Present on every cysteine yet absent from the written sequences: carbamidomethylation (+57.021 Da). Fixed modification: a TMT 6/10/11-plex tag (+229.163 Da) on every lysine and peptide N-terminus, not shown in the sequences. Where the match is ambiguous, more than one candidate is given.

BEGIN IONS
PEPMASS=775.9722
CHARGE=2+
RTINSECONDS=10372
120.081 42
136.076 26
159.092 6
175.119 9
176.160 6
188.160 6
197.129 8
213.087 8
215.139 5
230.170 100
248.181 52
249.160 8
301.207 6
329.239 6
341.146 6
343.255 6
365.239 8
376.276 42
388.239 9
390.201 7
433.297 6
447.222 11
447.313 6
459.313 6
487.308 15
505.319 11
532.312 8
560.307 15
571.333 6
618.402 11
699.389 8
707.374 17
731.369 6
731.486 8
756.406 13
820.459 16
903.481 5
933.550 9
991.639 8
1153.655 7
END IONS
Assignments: y1 at 376.276, y2 at 505.319, y3 at 618.402, y4 at 731.486, y6 at 991.639, b1 at 390.201, b2 at 447.222, b3 at 560.307, b4 at 707.374, b5 at 820.459, b6 at 933.550, y2-H2O at 487.308, a3 at 532.312, imm(F) at 120.081, cleaved tag at 230.170
Potential peptides:
#1 CGIFLILEK - 99%
Mods: only the fixed ones
Elemental formula: C67[13C]8H125N13[15N]2O17S
Calculated mass: 1549.9308 Da
Share of listed intensity explained: 57%
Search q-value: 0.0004
Species: Homo sapiens

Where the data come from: The analysed material came from Homo sapiens. Conditions of this sample: material: lung tissue; clinical group: never-smoker lung adenocarcinoma without EGFR or ALK alteration; extract: tryptic peptides, high-pH reversed-phase fraction, global proteome; fraction: 1. The protein sample was treated with trypsin for digestion. Fragment spectra were generated by HCD and measured on Q Exactive.